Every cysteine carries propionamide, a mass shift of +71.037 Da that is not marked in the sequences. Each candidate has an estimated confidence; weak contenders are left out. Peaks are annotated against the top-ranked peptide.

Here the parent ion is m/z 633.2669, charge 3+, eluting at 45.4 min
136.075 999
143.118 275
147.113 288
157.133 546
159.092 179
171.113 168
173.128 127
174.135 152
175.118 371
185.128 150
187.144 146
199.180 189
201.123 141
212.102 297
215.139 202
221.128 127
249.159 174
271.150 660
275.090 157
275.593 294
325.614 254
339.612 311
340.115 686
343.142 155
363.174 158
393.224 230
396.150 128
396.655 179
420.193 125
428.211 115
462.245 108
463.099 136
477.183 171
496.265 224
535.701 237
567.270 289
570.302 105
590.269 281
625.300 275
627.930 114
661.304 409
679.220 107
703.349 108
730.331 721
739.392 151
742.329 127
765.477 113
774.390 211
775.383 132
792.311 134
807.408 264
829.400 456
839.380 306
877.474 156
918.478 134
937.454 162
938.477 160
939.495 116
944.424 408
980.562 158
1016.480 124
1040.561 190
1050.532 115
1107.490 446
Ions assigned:
136.075: immonium Y
730.331: y5
271.150: b2
829.400: y6
1107.490: y8
944.424: y7
175.118: y1
339.612: b5^2+
567.270: y4
393.224: y3
496.265: b4
396.150: b6^2+
Proposed peptide: RNPQELYDVYCFAR with an iron(III) ion in place of three protons (+52.911 Da); the site is not settled, highly likely
From protein: Neurocan core protein (NCAN, O14594)
Position in protein: 243-256
Protein's organism: Homo sapiens

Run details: This sample is of Homo sapiens origin. Pathological Tau was isolated from post-mortem brain tissue of people with different tauopathies to find disease-specific molecular features. This subset compares progressive supranuclear palsy, corticobasal degeneration and Pick's disease in one brain region (Brodmann area 39). Sample details: material: brain tissue, Brodmann area 39; extract: sarkosyl-insoluble fraction; clinical group: progressive supranuclear palsy. The proteins were cleaved with trypsin. The peptide ions were fragmented by HCD; the mass spectrometer was Q Exactive HF.